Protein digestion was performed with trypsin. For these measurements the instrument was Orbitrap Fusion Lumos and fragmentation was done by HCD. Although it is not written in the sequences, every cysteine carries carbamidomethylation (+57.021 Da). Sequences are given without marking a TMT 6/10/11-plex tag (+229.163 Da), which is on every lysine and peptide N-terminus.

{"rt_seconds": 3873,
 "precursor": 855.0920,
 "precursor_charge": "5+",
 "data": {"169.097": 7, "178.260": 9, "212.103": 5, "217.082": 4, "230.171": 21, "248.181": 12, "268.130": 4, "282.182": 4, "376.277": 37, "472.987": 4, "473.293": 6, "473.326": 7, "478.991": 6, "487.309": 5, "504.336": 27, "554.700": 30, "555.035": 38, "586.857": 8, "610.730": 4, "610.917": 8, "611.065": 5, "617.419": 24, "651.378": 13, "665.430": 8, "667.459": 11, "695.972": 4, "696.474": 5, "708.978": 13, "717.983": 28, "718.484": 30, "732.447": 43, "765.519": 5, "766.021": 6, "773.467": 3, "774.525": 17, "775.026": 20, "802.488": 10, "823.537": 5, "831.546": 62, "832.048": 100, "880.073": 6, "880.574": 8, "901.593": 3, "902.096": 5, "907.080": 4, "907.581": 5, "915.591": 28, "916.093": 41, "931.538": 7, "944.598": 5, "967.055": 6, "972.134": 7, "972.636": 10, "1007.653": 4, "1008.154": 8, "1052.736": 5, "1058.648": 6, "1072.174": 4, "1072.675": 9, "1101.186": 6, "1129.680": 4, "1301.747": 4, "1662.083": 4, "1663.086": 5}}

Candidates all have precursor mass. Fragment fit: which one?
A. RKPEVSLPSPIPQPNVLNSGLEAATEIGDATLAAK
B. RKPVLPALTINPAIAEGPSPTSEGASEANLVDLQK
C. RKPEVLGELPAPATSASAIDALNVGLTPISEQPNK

B
b and y ions with a match: 1 for A, 22 for B and 1 for C.

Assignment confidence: 99%
Annotated peaks: 169.097 internal PA, 212.103 internal NP, 217.082 internal SE, 230.171 tag ion, 282.182 internal LPA, 376.277 y1, 478.991 b9^3, 487.309 y2-17, 504.336 y2, 554.700 b11^3, 555.035 b11^3+i, 610.730 b13^3, 610.917 b7^2, 611.065 b13^3+i, 617.419 y3, 667.459 b8^2, 708.978 b9-18^2, 717.983 b9^2, 718.484 b9^2+i, 732.447 y4, 765.519 b10-18^2, 766.021 b10-18^2+i, 774.525 b10^2, 775.026 b10^2+i, 831.546 b11^2, 832.048 b11^2+i, 880.073 b12^2, 880.574 b12^2+i, 907.080 b13-17^2, 907.581 b13-17^2+i, 915.591 b13^2, 916.093 b13^2+i, 944.598 y6, 972.134 b14^2, 972.636 b14^2+i, 1007.653 b15^2, 1008.154 b15^2+i, 1052.736 b5, 1058.648 y7, 1072.174 b16^2, 1072.675 b16^2+i, 1129.680 y8, 1662.083 b11, 1663.086 b11+i